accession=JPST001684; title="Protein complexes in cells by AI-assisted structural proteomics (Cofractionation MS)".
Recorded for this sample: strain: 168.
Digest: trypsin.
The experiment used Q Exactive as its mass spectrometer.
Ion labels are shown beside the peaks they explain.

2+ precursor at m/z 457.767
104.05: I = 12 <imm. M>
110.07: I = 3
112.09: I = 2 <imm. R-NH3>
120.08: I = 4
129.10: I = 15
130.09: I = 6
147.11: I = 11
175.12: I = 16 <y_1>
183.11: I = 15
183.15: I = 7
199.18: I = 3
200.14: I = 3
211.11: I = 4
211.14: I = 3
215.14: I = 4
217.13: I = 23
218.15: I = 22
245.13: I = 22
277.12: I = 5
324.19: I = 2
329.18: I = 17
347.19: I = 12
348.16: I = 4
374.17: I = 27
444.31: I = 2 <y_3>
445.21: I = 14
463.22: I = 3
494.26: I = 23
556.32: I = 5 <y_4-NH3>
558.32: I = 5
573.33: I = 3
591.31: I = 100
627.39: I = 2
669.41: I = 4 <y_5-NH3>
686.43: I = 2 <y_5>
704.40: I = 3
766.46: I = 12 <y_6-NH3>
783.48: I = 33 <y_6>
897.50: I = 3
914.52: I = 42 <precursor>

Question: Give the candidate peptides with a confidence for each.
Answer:
1. MPIELRR: 98%